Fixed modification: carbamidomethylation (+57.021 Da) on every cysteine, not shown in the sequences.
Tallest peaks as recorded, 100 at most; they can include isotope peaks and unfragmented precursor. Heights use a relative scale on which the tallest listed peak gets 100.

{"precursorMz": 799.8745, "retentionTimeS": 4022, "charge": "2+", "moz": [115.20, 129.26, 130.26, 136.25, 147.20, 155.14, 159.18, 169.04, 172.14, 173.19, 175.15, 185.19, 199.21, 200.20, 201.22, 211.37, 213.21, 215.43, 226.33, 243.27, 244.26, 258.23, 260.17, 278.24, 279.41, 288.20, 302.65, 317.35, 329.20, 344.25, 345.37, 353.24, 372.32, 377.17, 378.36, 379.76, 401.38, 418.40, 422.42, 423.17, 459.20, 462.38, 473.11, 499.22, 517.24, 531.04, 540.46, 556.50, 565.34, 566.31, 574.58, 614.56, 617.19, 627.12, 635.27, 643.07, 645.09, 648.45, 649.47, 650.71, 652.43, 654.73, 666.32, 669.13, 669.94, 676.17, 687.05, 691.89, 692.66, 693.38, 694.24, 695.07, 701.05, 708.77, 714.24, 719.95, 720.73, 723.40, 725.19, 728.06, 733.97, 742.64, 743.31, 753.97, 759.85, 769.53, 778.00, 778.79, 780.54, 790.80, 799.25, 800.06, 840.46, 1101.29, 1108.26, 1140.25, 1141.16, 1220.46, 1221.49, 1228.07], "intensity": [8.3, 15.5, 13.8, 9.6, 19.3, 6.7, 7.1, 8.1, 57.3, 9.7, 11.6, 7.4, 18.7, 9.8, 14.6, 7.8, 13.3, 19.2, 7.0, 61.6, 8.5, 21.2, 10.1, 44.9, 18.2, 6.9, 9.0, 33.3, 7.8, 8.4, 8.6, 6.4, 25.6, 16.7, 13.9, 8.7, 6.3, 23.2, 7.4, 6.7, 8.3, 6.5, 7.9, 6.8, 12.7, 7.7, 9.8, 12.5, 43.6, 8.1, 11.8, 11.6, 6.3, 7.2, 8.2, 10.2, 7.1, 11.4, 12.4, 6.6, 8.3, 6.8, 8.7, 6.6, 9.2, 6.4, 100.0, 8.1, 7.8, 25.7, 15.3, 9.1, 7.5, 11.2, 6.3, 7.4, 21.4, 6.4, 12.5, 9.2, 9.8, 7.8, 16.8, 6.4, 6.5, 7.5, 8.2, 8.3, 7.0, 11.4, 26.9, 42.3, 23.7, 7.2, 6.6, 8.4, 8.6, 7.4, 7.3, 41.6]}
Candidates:
- (+43.01)-AGAESDGQFQFTGIK (90%)
Modified residues: carbamylation on the N-terminus
Monoisotopic mass: 1597.7373 Da
Mass error: -1.8 ppm
Matched intensity: 32%
Backbone bonds with an ion: 12 of 14
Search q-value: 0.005
Organism: Mus musculus
Precursor neutral mass: 1597.734 Da
Assigned peaks: 243.27 is b3; 172.14 is b2; 565.34 is y5; 1228.07 is y11; 317.35 is y3; 693.38 is y6; 372.32 is b4; 840.46 is y7; 418.40 is y4; 147.20 is y1; 129.26 is y1-H2O; 694.24 is y6+i; 614.56 is y11(2+); 260.17 is y2; 344.25 is a4; 459.20 is b5; 115.20 is b1; 566.31 is y5+i; 401.38 is y4-NH3

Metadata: The study's record names Homo sapiens and Mus musculus. The sample: genotype: Abca4-/-Rdh8-/- double knockout; material: retina. enzyme=trypsin. Acquired on Orbitrap Fusion Lumos with HCD. Fragment m/z values are accurate only to about 0.5.